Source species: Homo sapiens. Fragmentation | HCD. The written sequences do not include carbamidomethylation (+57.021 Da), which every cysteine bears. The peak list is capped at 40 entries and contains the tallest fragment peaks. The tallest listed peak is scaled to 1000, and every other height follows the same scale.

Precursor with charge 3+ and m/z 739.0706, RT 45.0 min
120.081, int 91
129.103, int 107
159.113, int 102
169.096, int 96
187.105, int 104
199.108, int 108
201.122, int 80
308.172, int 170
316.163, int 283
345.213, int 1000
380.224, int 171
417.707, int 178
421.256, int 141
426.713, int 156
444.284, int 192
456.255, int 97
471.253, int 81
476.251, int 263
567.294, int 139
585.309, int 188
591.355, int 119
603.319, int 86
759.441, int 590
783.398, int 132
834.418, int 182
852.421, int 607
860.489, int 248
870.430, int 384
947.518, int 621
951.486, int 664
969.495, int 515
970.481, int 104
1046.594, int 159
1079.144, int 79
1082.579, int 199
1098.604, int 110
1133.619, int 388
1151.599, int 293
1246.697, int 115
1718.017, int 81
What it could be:
1) GLHLSTSSSVISVSTPAFVPTK (prob. 99%)
Theoretical neutral mass: 2214.1896 Da | Precursor error: +0.2 ppm | Explained intensity: 86% | Cleavages seen: 13 of 21 | Protein match: AP-3 complex subunit beta-1 (AP3B1, O00203) | Protein positions: 848-869 | Stretches of unproven order: G1-H3, S5-S8, P16-A17, P20-K22
Ion assignments: immonium F 120.081; y1-H2O 129.103; int PA 169.096; int TP 199.108; int LS 201.122; b3 308.172; int PAF 316.163; y3 345.213; y7 2+ 380.224; b4 421.256; b9-H2O 2+ 426.713; y4 444.284; b10-H2O 2+ 476.251; b12 2+ 585.309; y5 591.355; y7 759.441; b8 783.398; b9-H2O 852.421; y8 860.489; b9 870.430; y9 947.518; b10-H2O 951.486; b10 969.495; y10 1046.594; b11 1082.579; y11 1133.619; b12-H2O 1151.599; y12 1246.697